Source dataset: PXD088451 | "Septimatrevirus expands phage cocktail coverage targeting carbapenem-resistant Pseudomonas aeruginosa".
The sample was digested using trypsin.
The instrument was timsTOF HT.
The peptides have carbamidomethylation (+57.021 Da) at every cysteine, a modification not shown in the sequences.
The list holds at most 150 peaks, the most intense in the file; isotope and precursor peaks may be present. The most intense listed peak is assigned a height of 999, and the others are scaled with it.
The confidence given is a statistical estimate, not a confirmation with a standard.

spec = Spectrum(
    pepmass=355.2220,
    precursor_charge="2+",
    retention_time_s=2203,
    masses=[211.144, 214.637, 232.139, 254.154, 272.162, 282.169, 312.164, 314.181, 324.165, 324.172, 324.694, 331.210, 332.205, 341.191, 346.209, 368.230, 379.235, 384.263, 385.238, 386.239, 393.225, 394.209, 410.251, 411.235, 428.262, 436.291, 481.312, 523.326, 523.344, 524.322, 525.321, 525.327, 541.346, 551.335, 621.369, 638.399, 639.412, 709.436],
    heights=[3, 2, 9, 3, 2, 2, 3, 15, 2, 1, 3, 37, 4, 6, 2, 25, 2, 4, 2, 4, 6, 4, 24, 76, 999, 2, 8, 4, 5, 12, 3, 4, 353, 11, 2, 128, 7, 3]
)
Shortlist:
- APLPVGR [99%]
Mods: none | Precursor error: +1.7 ppm | Bond coverage: 5 of 6 | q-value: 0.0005 | Protein: Minor capsid protein (A0A6M4B9U3) | Protein positions: 13-19 | Observed mass: 708.429 Da
Fragment ions: 232.139 is y2; 331.210 is y3; 428.262 is y4; 214.637 is y4 2+; 541.346 is y5; 638.399 is y6; 379.235 is b4; 314.181 is y3-NH3; 410.251 is y4-H2O; 411.235 is y4-NH3; 524.322 is y5-NH3; 621.369 is y6-NH3; 709.436 is parent; 211.144 is int(PL); 525.321 is y5-NH3 iso1; 525.327 is y5-NH3 iso1